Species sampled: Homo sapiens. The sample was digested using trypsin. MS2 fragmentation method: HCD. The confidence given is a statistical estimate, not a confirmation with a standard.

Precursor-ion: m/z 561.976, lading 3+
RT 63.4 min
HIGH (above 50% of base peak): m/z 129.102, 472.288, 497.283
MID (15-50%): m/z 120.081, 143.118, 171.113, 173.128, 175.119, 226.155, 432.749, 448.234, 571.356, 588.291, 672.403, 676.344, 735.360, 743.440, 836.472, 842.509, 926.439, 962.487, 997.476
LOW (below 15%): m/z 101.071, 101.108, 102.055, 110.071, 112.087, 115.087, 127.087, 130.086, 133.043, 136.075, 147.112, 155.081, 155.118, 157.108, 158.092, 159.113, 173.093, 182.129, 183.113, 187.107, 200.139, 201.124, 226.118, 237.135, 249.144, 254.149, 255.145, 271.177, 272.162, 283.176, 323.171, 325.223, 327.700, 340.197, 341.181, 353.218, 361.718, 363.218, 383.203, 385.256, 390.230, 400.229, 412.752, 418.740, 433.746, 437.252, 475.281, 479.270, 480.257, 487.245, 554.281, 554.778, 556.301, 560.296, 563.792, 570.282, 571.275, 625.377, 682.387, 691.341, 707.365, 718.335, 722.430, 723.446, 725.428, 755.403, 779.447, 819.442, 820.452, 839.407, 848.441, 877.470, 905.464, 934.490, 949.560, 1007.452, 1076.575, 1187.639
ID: RLC[Carbamidomethyl]GTFLGGPKPPQR (0.99)
Modified residues: carbamidomethylation on C3
Molecular formula: C74H122N24O19S
Intensity explained: 40%
Backbone bonds with an ion: 10 of 14
From protein: Cathepsin B (CTSB, P07858)
Observed mass: 1682.906 Da
Order not fixed by the main ion series: R1-G4, P13-Q14
Ions assigned:
175.119 → y1
400.229 → y3
497.283 → y4
249.144 → y4 2+
625.377 → y5
722.430 → y6
361.718 → y6 2+
779.447 → y7
390.230 → y7 2+
836.472 → y8
418.740 → y8 2+
949.560 → y9
475.281 → y9 2+
487.245 → b4
588.291 → b5
735.360 → b6
848.441 → b7
905.464 → b8
962.487 → b9
1187.639 → b11
755.403 → b14 2+
157.108 → y1-H2O
158.092 → y1-NH3
383.203 → y3-NH3
479.270 → y4-H2O
480.257 → y4-NH3
819.442 → y8-NH3
127.087 → b2-NH3 2+
570.282 → b5-H2O
718.335 → b6-NH3
560.296 → a5
707.365 → a6
820.452 → a7
877.470 → a8
934.490 → a9
556.301 → prec-NH3 3+
283.176 → int(GPK)
323.171 → int(PPQ)
340.197 → int(GGPK)
101.071 → imm Q
101.108 → imm K
112.087 → imm R-NH3
120.081 → imm F
133.043 → imm C(cam)